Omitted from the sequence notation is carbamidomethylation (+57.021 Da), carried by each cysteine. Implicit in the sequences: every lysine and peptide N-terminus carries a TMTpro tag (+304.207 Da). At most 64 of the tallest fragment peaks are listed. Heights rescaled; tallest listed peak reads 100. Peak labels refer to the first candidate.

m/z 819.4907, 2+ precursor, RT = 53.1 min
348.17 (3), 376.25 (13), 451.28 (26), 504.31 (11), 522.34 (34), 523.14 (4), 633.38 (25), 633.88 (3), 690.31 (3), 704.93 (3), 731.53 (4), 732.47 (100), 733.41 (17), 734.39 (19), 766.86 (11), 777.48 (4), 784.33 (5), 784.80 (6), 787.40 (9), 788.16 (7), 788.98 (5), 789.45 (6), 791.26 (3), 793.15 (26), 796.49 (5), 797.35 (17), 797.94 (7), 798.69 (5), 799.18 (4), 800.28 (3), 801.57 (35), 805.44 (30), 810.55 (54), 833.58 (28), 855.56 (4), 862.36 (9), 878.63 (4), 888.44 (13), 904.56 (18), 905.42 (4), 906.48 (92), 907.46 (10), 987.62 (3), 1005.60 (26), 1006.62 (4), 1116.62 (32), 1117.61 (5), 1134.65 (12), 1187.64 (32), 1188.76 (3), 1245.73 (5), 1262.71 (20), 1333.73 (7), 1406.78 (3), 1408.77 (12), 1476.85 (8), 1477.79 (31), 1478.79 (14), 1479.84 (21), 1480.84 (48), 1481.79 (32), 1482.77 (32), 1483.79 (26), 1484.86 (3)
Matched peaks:
451.28 y1
522.34 y2
732.47 y4
833.58 y5
904.56 y6
1005.60 y7
1134.65 y8
1262.71 y9
376.25 b1
504.31 b2
633.38 b3
734.39 b4
805.44 b5
906.48 b6
1116.62 b8
1187.64 b9
987.62 y7-H2O
1245.73 y9-NH3
787.40 b5-H2O
888.44 b6-H2O
348.17 a1
777.48 a5
810.55 p-H2O²⁺
523.14 y2 M+1
733.41 y4 M+1
905.42 y6 M+1
907.46 b6 M+1
1006.62 y7 M+1
1188.76 b9 M+1
ID: AQETATPIAK (prob. 99%)
Modified residues: only the fixed ones; Molecular formula: C60[13C]14H126N14[15N]4O22; Theoretical neutral mass: 1636.9645 Da; Precursor error: +1.4 ppm; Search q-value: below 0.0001; Taxon: Streptomyces formicae; Residues the ladder does not order: P7-I8

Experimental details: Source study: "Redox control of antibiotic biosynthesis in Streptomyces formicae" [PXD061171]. In terms of species, the sample is from Streptomyces formicae. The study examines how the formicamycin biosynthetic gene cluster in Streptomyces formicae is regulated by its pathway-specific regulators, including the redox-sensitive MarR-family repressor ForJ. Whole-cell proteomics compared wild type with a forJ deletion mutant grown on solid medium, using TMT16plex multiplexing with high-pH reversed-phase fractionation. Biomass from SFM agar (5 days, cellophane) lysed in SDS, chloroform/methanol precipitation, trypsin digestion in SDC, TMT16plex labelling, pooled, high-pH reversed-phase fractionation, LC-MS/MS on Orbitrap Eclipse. Sample details: material: whole-cell biomass; medium: SFM agar; time: 5 days growth. Protease for the digest: trypsin. MS instrument: Orbitrap Eclipse | fragmentation: CID. The fragment scans are low resolution (about ±0.5 m/z).